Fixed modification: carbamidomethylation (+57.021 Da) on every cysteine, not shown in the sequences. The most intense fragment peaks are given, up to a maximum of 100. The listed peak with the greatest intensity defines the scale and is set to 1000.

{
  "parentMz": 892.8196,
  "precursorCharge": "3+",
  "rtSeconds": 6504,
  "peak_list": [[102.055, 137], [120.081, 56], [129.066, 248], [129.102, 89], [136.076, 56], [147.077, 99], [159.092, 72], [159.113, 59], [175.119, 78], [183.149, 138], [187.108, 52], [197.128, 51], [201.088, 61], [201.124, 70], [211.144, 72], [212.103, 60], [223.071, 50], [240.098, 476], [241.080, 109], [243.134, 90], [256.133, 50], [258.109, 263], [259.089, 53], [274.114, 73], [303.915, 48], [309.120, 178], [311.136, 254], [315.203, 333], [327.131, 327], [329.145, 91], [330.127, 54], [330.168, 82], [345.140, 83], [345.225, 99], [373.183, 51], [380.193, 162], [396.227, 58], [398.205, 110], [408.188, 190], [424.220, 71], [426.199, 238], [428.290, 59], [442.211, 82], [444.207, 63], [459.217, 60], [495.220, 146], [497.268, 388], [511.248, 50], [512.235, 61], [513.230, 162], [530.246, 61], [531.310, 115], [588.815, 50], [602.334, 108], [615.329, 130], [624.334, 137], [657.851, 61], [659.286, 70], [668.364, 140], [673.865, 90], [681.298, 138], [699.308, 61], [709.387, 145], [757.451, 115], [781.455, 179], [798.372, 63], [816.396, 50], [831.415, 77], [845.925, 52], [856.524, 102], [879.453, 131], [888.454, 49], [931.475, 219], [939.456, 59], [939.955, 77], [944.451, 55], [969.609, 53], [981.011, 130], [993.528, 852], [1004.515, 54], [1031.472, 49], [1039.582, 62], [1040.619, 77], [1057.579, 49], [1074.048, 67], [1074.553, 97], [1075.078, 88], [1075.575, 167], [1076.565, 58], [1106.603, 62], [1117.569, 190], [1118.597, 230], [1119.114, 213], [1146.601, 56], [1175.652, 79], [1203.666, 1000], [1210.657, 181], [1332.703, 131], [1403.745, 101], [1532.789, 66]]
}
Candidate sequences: {"MQLHGIAQPVTAVALAATSLQADKEI": "90%"}
Molecular formula: C117H198N32O37S
Calculated monoisotopic mass: 2675.4316 Da
Mass error: +2.0 ppm
From protein: GA-binding protein alpha chain (Gabpa, Q00422)
Residues: 429-454
Organism: Mus musculus
Order not shown by the fragments: M1-Q8, P9-V10, A16-I26
Labelled peaks:
1075.575,b10
709.387,b14^2
102.055,imm E
624.334,b12^2
879.453,b8
615.329,b12-H2O^2
673.865,b13^2
243.134,y2-H2O
1146.601,y11
588.815,b11^2

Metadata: In terms of species, the sample is from Mus musculus. Experimental condition: genotype: wild type; health: healthy. Protease: trypsin. The spectra come from Q Exactive HF-X, and fragmentation was by HCD.